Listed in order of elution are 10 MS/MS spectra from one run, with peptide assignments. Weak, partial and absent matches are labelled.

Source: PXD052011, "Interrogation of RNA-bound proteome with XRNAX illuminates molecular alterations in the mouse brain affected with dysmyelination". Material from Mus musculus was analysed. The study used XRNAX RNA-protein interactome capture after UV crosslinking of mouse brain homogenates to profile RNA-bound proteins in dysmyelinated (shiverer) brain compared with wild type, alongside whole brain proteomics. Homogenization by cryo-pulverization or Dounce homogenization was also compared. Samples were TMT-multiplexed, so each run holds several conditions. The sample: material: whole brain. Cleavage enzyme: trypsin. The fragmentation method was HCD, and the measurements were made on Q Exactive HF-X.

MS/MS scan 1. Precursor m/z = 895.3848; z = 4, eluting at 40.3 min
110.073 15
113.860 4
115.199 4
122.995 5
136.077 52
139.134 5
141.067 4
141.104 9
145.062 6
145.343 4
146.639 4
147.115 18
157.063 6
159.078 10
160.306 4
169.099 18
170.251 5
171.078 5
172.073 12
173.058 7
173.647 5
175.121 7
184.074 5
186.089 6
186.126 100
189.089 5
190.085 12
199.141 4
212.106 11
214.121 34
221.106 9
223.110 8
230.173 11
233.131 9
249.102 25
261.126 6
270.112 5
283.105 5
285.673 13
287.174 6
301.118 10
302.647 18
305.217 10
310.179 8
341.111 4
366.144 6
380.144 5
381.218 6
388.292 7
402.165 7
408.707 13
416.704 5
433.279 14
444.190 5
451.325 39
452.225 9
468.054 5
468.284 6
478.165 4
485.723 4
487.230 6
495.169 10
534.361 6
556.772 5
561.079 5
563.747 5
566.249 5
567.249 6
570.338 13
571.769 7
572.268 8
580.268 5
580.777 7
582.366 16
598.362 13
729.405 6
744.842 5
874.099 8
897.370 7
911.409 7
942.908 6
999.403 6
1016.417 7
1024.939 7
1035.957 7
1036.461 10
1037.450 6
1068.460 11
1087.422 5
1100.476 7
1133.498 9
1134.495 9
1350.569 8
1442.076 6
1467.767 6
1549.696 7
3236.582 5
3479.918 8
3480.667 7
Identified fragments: no ion series assigned
Suggested sequence: unknown
Neutral mass: 3577.510 Da

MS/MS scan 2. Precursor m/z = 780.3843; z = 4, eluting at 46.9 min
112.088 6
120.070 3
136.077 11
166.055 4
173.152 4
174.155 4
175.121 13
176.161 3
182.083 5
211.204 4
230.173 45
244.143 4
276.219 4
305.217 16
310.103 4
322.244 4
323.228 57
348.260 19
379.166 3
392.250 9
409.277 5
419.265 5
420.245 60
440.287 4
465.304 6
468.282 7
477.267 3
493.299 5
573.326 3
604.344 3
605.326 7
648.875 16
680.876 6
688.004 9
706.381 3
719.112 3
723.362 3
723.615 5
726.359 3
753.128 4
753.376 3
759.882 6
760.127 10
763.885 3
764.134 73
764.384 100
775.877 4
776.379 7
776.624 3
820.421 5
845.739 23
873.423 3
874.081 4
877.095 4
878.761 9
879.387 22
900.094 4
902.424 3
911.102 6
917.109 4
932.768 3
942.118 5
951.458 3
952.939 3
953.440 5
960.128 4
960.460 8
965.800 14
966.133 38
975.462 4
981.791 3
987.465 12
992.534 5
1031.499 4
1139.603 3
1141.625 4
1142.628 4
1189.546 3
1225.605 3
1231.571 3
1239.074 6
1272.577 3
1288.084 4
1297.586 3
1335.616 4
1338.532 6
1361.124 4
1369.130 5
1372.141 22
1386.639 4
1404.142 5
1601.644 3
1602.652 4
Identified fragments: no ion series assigned
Suggested sequence: unidentified
Neutral mass: 3117.508 Da

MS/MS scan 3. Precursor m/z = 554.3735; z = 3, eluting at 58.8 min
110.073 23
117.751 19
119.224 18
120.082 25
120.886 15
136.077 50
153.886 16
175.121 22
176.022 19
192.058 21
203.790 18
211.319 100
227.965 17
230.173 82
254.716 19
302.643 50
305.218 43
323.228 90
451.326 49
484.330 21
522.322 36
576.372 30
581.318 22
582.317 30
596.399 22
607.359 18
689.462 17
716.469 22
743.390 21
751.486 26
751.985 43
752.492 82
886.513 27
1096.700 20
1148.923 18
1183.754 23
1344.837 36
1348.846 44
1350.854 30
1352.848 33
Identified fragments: no ion series assigned
Suggested sequence: unassigned
Neutral mass: 1660.099 Da

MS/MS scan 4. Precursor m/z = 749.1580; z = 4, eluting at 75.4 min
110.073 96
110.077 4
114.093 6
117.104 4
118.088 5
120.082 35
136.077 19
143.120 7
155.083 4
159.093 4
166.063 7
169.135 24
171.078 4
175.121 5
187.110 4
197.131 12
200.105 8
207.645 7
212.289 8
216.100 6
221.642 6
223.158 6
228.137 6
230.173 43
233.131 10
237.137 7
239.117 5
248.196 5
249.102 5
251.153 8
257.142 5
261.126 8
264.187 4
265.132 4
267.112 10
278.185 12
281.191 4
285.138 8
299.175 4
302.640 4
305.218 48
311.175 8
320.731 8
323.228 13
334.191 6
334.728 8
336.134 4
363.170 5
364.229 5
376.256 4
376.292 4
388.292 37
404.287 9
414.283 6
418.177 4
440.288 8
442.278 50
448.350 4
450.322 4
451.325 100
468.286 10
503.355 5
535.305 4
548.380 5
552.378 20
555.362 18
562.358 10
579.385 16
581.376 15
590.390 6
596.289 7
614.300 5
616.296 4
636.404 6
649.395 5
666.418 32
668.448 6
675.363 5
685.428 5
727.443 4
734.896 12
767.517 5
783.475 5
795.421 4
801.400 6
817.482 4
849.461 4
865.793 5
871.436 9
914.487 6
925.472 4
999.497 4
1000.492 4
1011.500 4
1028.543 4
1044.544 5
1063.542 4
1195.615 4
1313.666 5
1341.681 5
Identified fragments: no ion series assigned
Suggested sequence: no confident match
Neutral mass: 2992.603 Da

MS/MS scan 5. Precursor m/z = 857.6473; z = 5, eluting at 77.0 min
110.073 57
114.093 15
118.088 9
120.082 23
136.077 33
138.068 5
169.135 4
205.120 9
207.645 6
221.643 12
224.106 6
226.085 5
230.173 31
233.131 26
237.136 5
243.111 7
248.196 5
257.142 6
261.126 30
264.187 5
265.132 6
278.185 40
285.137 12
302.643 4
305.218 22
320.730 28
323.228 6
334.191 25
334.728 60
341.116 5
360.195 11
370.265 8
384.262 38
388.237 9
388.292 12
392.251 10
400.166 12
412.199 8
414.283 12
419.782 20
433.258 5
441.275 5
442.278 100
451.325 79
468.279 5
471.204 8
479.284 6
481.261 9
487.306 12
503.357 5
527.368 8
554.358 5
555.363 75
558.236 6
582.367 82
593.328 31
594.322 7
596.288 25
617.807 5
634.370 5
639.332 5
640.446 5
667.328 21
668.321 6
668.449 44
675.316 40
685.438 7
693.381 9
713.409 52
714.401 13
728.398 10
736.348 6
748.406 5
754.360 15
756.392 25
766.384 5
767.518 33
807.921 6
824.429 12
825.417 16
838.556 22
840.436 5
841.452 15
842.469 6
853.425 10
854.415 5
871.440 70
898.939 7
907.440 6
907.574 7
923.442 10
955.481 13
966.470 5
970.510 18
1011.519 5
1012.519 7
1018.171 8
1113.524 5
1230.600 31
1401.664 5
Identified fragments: no ion series assigned
Suggested sequence: no peptide assigned
Neutral mass: 4283.200 Da

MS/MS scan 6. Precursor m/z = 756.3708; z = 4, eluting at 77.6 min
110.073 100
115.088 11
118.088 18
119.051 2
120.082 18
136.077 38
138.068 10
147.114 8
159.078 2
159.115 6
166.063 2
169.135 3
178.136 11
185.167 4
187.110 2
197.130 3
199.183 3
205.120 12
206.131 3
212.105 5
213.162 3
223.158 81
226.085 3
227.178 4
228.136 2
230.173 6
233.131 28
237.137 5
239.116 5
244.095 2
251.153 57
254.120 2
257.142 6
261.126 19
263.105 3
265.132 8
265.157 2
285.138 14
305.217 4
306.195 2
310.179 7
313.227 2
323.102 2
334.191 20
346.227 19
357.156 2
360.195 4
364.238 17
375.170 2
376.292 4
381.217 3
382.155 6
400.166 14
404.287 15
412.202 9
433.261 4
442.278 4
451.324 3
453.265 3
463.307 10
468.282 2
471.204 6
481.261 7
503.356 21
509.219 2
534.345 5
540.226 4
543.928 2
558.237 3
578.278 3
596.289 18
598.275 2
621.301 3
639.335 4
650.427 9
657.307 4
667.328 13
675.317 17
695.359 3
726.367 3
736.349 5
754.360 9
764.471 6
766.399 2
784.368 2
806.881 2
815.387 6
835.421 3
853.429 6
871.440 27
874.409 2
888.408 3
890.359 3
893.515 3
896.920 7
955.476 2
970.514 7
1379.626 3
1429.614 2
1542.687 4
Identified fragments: no ion series assigned
Suggested sequence: not identified
Neutral mass: 3021.454 Da

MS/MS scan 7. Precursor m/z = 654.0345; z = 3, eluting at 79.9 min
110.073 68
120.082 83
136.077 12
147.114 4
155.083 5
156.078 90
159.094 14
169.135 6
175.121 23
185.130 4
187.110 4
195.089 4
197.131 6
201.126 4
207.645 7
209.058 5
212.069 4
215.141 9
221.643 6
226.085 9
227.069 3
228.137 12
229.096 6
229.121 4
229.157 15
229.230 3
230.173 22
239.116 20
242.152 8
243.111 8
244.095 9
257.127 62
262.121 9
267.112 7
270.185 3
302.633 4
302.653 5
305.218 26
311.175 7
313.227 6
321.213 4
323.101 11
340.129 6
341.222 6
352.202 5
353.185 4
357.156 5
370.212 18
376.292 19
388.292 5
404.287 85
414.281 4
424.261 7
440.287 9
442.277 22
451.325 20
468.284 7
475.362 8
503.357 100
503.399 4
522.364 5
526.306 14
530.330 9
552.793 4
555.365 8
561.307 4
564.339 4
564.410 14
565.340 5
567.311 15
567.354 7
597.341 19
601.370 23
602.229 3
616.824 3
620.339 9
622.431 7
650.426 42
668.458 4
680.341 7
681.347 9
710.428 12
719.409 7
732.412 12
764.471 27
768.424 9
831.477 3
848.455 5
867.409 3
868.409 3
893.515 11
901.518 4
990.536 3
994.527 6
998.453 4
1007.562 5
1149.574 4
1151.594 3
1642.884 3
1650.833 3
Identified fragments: no ion series assigned
Suggested sequence: unknown
Neutral mass: 1959.082 Da

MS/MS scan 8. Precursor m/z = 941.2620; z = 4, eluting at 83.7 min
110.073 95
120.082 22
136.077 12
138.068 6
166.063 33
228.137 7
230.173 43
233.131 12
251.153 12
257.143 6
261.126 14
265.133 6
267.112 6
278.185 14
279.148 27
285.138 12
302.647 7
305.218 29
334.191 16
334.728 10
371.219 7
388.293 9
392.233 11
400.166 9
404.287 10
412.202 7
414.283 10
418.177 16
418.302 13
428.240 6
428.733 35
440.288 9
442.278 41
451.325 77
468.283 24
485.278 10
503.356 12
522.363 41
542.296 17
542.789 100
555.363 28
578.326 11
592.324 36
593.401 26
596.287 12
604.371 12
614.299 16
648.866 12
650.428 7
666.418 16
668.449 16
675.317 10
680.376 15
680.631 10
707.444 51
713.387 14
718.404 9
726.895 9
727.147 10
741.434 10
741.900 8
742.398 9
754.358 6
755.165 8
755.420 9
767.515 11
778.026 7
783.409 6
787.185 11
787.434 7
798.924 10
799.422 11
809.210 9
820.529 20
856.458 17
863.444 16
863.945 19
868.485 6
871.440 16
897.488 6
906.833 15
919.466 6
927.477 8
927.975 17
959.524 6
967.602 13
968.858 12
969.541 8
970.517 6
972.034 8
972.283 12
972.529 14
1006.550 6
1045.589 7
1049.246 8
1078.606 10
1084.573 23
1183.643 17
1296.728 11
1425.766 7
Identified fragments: no ion series assigned
Suggested sequence: no reliable match
Neutral mass: 3761.019 Da

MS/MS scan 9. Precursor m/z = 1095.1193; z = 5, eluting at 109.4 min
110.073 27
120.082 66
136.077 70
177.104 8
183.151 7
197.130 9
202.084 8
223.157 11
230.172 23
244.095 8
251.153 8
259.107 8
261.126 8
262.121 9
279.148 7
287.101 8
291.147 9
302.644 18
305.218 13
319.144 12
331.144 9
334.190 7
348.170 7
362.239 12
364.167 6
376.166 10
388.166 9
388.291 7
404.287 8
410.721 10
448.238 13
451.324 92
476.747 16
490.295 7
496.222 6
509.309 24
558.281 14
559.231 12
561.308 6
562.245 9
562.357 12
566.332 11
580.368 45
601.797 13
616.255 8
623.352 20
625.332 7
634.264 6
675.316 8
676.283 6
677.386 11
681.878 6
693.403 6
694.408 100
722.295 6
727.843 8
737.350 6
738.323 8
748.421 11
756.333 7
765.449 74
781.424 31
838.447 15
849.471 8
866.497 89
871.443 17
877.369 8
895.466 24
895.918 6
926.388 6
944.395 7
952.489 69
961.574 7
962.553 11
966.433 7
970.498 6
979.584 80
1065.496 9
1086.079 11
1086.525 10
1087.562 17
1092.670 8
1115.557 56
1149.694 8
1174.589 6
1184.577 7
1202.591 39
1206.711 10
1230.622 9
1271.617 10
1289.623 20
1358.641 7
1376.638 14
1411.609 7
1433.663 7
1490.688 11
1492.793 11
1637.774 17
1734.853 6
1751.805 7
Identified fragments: no ion series assigned
Suggested sequence: unidentified
Neutral mass: 5470.560 Da

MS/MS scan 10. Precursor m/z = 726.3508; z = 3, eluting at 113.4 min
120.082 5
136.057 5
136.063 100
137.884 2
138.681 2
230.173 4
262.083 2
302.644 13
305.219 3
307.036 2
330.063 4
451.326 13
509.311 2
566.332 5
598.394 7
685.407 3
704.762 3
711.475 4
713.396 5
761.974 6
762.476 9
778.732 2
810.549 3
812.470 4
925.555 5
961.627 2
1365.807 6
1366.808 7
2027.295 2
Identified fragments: no ion series assigned
Suggested sequence: unknown
Neutral mass: 2176.031 Da